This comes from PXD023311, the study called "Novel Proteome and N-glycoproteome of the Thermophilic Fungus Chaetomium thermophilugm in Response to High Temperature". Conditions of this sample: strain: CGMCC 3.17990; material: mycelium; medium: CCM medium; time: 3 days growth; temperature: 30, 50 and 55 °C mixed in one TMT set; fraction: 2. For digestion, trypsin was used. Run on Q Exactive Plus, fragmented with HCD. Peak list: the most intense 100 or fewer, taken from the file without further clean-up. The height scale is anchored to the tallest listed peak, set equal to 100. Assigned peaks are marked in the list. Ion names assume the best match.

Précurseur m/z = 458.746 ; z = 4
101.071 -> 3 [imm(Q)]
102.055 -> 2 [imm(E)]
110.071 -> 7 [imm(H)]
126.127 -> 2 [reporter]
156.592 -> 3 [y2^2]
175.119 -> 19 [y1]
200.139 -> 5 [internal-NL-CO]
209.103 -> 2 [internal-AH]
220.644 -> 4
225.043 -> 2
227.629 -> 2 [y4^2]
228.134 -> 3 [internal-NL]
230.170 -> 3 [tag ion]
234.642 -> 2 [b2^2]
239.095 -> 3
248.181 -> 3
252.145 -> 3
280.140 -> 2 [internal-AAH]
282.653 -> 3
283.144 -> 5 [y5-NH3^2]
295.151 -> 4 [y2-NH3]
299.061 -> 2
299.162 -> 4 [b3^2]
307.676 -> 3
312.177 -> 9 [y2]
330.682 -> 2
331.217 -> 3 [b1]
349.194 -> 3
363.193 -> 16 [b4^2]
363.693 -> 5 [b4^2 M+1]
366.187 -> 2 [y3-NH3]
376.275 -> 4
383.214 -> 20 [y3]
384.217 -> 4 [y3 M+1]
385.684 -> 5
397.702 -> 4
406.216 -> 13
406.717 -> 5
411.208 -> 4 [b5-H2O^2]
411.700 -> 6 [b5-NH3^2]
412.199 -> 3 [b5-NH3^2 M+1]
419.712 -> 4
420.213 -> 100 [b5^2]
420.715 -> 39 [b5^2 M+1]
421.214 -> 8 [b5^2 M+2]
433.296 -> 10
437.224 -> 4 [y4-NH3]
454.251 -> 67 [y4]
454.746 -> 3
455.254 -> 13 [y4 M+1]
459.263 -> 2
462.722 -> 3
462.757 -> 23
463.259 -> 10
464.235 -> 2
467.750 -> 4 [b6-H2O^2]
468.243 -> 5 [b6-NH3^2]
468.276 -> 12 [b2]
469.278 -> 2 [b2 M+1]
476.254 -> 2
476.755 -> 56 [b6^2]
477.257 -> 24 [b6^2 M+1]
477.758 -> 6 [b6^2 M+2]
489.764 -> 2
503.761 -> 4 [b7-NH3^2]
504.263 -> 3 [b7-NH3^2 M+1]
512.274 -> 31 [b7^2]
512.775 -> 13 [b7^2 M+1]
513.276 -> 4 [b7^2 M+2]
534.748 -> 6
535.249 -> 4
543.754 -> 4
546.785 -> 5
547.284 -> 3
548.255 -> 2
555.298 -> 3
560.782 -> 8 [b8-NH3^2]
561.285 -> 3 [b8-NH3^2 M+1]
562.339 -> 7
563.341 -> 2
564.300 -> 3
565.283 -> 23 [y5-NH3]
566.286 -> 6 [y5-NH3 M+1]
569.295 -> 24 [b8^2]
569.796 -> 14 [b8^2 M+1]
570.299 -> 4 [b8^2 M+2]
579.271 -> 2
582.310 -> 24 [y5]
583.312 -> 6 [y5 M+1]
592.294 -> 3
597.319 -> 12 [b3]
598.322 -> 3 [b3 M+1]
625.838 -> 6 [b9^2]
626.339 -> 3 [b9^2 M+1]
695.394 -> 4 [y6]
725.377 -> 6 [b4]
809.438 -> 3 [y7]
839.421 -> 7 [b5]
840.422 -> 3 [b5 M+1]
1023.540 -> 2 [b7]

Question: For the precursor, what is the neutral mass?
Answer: M = (m/z − 1.00728) × 4 = 1830.955 Da.

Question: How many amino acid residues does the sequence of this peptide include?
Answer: The peptide has 14 residues.

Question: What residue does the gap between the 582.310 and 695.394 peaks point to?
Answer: Subtraction gives 113.084, which matches the residue mass of leucine or isoleucine (L/I) (113.084).

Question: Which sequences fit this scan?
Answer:
#1 [+229.1629]-THEQNLANLQAAHR (confidence 99%)

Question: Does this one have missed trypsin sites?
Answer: None present.

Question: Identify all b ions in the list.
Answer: b1, b2, b3, b4, b5, b6, b7, b8 and b9.

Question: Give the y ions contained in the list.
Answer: y1, y2, y3, y4, y5, y6 and y7.

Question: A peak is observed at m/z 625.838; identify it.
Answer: It is b9^2 at m/z 625.838: the first 9 residues (THEQNLANL), charge 2+.